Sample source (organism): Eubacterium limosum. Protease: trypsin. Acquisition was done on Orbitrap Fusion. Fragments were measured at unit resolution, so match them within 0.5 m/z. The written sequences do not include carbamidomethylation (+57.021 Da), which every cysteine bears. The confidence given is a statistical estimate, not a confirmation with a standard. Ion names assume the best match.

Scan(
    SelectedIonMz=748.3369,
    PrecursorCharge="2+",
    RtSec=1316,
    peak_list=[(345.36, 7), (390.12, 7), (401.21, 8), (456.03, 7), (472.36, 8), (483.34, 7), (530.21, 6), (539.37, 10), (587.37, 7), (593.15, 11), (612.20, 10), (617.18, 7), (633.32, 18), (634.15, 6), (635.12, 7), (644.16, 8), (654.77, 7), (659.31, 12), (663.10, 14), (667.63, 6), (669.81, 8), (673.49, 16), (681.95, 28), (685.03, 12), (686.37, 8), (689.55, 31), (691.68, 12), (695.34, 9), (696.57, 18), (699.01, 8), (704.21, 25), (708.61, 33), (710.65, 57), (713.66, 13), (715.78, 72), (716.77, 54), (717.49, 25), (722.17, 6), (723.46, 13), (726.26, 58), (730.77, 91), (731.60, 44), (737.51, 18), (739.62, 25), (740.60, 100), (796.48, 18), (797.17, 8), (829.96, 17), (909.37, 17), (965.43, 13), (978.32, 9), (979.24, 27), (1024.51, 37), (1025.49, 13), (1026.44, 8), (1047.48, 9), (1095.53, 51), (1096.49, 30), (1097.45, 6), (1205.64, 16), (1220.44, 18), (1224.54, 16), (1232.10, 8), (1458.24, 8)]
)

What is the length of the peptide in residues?
A total of 13 residues.

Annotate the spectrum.
390.12 -> y3 | 633.32 -> y5 | 796.48 -> y6 | 909.37 -> y7 | 1024.51 -> y8 | 1095.53 -> y9 | 401.21 -> b4 | 472.36 -> b5 | 587.37 -> b6 | 978.32 -> b9 | 1220.44 -> b11 | 1205.64 -> y10-18 | 739.62 -> precursor-18^2+ | 634.15 -> y5 13C | 1025.49 -> y8 13C | 1096.49 -> y9 13C

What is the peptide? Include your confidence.
1. SGQQADLYDQNEK, probability 0.99

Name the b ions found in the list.
b4, b5, b6, b9 and b11.

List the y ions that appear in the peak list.
y3, y5, y6, y7, y8 and y9.